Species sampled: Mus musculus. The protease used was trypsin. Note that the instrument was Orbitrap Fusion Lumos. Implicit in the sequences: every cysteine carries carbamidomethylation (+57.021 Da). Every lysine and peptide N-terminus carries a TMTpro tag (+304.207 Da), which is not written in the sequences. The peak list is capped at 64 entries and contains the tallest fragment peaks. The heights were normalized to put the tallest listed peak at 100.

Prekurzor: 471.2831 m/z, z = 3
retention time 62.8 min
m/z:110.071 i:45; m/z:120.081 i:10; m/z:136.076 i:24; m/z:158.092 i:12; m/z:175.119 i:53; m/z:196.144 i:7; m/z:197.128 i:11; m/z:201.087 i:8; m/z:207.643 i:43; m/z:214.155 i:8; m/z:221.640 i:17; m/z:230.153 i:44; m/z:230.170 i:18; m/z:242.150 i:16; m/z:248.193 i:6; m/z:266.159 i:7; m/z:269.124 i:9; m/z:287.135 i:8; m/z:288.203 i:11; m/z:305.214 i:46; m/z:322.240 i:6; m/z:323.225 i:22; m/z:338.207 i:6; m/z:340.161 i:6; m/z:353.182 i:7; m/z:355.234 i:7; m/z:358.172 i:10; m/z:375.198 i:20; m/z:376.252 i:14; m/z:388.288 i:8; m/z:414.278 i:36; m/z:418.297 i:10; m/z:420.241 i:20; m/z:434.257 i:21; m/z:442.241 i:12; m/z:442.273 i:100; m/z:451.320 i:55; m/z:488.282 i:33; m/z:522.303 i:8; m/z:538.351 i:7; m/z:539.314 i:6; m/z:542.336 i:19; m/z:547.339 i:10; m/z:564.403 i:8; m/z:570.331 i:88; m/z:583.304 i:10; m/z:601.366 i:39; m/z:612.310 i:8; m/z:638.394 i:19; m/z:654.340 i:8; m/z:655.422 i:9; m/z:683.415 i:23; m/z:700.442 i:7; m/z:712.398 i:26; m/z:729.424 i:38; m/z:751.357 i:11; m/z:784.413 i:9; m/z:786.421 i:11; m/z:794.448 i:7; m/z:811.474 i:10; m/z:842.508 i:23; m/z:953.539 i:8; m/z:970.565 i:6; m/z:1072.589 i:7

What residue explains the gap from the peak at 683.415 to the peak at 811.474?
Between the peaks lies a gap of 128.059, matching glutamine (Q), for which the residue mass is 128.059.

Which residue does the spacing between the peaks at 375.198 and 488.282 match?
Peak-to-peak difference 113.084; matches leucine or isoleucine (L/I), residue mass 113.084.

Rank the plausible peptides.
HQLQLLAER
Confidence: 0.99
Lower-ranked matches: none

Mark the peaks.
110.071  immonium H
158.092  y1-NH3
175.119  y1
201.087  internal AE
214.155  internal QL-CO
221.640  b1(2+)
242.150  internal QL
287.135  y2-NH3
305.214  whole tag
355.234  internal LQL
358.172  y3-NH3
375.198  y3
414.278  a1
442.273  b1
488.282  y4
542.336  a2
570.331  b2
601.366  y5
655.422  a3
683.415  b3
712.398  y6-NH3
729.424  y6
794.448  b4-NH3
811.474  b4
842.508  y7
953.539  y8-NH3
970.565  y8

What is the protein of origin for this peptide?
Glutamine--tRNA ligase (Qars1, Q8BML9), residues 133 to 141.

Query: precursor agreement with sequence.
m/z calculated: 471.2829. Resulting error: +0.5 ppm.

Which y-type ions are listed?
y1, y3, y4, y5, y6, y7 and y8.

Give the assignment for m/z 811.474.
Assignment for m/z 811.474: b4, i.e. the first 4 residues (HQLQ), charge 1+.